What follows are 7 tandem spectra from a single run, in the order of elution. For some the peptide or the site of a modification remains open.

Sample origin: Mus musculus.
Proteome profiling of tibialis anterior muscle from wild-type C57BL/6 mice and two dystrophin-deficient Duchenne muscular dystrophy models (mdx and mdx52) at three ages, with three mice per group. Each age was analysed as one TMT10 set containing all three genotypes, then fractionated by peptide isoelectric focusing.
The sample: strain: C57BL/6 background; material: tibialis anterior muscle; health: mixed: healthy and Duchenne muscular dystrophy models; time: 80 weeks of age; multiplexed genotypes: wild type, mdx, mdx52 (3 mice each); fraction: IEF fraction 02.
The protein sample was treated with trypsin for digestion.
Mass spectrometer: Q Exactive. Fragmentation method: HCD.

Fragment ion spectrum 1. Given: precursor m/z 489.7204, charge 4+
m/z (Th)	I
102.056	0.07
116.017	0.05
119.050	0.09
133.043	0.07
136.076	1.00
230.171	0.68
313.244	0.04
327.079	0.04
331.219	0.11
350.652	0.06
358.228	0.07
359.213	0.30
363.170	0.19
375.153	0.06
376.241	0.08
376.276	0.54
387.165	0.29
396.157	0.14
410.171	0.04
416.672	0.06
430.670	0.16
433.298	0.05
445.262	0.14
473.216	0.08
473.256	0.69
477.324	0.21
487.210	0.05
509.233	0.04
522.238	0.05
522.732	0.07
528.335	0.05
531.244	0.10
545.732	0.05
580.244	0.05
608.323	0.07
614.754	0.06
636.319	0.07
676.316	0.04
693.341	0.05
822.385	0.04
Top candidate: (tmt)-ENYGELADC(cam)C(cam)TK(tmt) with a calcium ion in place of two protons (+37.947 Da); the site is not settled, probability 90%
Matched peaks: imm Y 136.08; b2+ 473.26; whole tag 230.17; y1+ 376.28; b1+ 359.21; y2+ 477.32; a2+ 445.26; a1+ 331.22; imm C(cam) 133.04; b3+ 636.32; a3+ 608.32; imm E 102.06; b4+ 693.34; b4-NH3+ 676.32; b5+ 822.39

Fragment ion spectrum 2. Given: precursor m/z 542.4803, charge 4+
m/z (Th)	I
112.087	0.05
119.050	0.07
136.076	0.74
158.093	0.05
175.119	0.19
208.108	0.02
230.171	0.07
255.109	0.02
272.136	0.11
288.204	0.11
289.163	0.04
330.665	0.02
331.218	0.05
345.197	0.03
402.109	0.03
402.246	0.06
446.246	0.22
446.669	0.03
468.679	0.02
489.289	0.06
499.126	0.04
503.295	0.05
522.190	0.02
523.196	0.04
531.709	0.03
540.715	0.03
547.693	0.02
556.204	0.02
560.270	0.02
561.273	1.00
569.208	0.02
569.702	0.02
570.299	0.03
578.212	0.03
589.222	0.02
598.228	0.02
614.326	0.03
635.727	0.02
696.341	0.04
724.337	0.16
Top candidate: (tmt)-TDDYLDQPC(cam)C(cam)ETINR, carrying a potassium ion in place of a proton (+37.956 Da) at an undetermined site, probability 90%
Matched peaks: b3+ 561.27; imm Y 136.08; b2+ 446.25; y1+ 175.12; b4+ 724.34; y2-NH3+ 272.14; whole tag 230.17; y3+ 402.25; b1+ 331.22; y4+ 503.30; imm R-NH3 112.09; y1-NH3+ 158.09; y2+ 289.16; a4+ 696.34

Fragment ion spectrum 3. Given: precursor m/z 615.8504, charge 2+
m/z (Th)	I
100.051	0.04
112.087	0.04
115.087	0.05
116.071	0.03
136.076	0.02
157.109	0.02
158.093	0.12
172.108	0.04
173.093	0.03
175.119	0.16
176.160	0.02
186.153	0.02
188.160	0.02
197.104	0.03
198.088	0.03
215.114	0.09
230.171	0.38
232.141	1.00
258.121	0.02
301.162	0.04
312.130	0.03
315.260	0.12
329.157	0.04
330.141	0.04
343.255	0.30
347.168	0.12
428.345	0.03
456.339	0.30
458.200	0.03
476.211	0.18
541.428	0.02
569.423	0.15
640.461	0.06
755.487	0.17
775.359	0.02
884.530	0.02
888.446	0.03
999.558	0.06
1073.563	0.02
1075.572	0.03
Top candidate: (tmt)-LLLADEN(deam)GR, probability 99%
Monoisotopic mass: 1229.6819 Da
Mass error: +3.6 ppm
Bonds covered: 8 of 8
Matched peaks: y2+ 232.14; whole tag 230.17; b1+ 343.26; b2+ 456.34; y4+ 476.21; b5+ 755.49; y1+ 175.12; b3+ 569.42; a1+ 315.26; y3+ 347.17; y1-NH3+ 158.09; y2-NH3+ 215.11; b4+ 640.46; b7+ 999.56; imm R-NH3 112.09; y3-H2O+ 329.16; y3-NH3+ 330.14; a2+ 428.35; y4-H2O+ 458.20; y8+ 888.45; a3+ 541.43; b6+ 884.53; y1-H2O+ 157.11; y7+ 775.36

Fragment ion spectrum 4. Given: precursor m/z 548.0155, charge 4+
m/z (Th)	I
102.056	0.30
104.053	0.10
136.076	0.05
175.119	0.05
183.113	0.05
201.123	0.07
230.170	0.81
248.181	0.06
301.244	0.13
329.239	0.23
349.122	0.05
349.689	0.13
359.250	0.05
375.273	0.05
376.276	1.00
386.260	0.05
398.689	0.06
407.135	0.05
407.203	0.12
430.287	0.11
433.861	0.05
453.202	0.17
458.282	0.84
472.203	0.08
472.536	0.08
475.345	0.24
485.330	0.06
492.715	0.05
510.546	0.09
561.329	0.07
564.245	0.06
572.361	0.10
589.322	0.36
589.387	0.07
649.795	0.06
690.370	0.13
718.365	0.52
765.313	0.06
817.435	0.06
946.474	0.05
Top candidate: no reliable match

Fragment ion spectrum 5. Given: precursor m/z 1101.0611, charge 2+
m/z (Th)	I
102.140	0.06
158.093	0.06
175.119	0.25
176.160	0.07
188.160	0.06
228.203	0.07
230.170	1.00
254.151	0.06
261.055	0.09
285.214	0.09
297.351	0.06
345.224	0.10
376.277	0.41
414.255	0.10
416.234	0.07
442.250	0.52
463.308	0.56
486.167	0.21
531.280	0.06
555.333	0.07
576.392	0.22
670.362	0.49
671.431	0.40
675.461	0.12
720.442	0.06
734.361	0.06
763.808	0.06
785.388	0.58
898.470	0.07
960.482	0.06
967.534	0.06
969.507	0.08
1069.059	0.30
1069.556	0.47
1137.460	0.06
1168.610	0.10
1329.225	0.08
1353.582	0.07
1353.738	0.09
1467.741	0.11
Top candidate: (tmt)-M(ox)EIDDLASNM(diox)EVISK(tmt), probability 90%
Monoisotopic mass: 2200.1009 Da
Mass error: +3.1 ppm
Bonds covered: 7 of 14
Matched peaks: whole tag 230.17; b5-CH4SO+ 785.39; y2+ 463.31; b2-CH4SO+ 442.25; b4-CH4SO+ 670.36; prec-CH4SO++ 13C 1069.56; y1+ 376.28; prec-CH4SO++ 1069.06; y3+ 576.39; y4+ 675.46; y8+ 1168.61; b7-CH4SO+ 969.51; b6-CH4SO+ 898.47; b3-CH4SO+ 555.33; y6+ 967.53; b4+ 734.36

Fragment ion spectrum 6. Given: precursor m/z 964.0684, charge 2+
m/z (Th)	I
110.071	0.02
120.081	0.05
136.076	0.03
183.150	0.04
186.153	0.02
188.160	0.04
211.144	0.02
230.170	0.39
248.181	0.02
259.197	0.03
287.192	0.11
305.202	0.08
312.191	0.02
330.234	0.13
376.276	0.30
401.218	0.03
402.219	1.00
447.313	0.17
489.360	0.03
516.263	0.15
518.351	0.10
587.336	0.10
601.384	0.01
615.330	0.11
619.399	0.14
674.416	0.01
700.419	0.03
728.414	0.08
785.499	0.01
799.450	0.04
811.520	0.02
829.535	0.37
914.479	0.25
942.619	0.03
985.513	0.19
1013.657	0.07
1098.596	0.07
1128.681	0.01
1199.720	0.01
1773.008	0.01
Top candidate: (tmt)-GN(deam)NVLADAIPITAAK(tmt), probability 98%
Monoisotopic mass: 1926.1192 Da
Mass error: +1.6 ppm
Bonds covered: 13 of 14
Matched peaks: b2+ 402.22; whole tag 230.17; y6+ 829.54; y1+ 376.28; b7+ 914.48; b8+ 985.51; y2+ 447.31; b3+ 516.26; y4+ 619.40; b4+ 615.33; b1+ 287.19; y3+ 518.35; a4+ 587.34; b5+ 728.41; y8+ 1013.66; b9+ 1098.60; b6+ 799.45; IP-CO internal 183.15; a1+ 259.20; y7+ 942.62; a5+ 700.42; PIT internal 312.19; y6-H2O+ 811.52; IP internal 211.14; y10+ 1199.72; y9+ 1128.68; y4-H2O+ 601.38

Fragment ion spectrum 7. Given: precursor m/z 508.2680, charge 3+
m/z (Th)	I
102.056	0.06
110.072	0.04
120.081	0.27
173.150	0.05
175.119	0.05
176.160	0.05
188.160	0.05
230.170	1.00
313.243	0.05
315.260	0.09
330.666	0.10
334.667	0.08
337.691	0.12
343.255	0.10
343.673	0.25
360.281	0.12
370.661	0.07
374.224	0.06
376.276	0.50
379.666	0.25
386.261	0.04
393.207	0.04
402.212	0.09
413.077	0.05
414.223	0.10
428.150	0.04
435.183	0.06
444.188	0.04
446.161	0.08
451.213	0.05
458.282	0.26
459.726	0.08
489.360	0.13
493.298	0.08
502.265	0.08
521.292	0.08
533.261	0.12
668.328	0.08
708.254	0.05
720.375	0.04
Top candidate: unassigned